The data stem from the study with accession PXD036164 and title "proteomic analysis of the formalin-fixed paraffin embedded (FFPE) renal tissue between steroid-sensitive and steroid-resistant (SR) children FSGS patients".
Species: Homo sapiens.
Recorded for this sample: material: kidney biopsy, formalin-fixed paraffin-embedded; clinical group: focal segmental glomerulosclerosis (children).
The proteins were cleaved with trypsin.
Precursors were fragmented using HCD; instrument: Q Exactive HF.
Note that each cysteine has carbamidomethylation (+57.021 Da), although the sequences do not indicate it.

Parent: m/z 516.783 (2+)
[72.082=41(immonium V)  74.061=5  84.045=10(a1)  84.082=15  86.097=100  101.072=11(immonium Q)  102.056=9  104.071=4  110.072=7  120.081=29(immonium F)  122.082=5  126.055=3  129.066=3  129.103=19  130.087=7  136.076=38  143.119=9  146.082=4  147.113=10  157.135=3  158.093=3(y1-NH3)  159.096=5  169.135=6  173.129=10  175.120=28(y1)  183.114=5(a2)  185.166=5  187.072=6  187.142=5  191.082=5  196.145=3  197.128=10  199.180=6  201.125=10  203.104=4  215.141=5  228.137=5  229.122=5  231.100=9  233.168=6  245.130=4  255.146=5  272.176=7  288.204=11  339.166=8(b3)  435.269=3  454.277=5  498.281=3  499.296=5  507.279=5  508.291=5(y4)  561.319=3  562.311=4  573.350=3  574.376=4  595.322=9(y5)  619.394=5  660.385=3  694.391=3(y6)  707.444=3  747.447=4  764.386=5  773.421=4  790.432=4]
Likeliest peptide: [Gln->pyro-Glu]-QVQVSFVSR
Confidence: 0.98
Modifications: cyclisation to pyroglutamate on the N-terminus; Theoretical neutral mass: 1031.5400 Da; Intensity explained: 26%; Bond coverage: 4 of 8; Protein's organism: Homo sapiens; Neutral mass: 1031.551 Da